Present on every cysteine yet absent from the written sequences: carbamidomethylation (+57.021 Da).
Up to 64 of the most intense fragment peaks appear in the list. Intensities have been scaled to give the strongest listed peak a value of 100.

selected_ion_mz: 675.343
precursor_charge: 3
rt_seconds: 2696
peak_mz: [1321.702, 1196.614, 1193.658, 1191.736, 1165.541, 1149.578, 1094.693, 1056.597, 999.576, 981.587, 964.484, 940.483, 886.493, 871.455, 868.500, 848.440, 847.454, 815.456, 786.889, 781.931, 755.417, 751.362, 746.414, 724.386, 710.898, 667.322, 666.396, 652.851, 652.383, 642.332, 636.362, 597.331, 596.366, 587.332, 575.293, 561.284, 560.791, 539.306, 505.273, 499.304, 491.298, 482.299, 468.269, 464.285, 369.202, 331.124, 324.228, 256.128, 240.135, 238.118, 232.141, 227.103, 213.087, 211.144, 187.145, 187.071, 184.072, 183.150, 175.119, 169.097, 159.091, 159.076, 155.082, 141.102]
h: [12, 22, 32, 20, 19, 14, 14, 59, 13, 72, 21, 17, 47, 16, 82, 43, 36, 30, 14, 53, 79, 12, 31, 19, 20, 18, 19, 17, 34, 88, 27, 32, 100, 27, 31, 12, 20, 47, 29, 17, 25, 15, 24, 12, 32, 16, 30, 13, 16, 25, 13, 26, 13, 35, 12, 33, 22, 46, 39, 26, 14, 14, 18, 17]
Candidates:
1) GSGEMAAVQHGIAYLAVHGR	99%
Mods: none
Elemental formula: C87H138N28O26S
Theoretical neutral mass: 2023.0058 Da
Protein: Transferase (Partial match) (FRAAL2254, Q0RNI5)
Protein positions: 176-195
Precursor neutral mass: 2023.007 Da
Order taken from the database: G1-S2, G3-E4, V8-Q9, Y14-L15
Identified fragments: y1 175.119, b3-18 184.072, y2 232.141, b4 331.124, y3 369.202, y4 468.269, y5 539.306, y11(2+) 597.331, y12-17(2+) 652.851, y13(2+) 710.898, y14(2+) 746.414, y15(2+) 781.931, y7 815.456, y16(2+) 847.454, y8 886.493, y18(2+) 940.483, y9 999.576, y10 1056.597, y11 1193.658

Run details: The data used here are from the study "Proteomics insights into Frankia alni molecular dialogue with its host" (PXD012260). Sampled organism(s): Frankia alni ACN14a. Recorded for this sample: strain: ACN14a. Protein digestion was performed with trypsin. Data were collected on Q Exactive.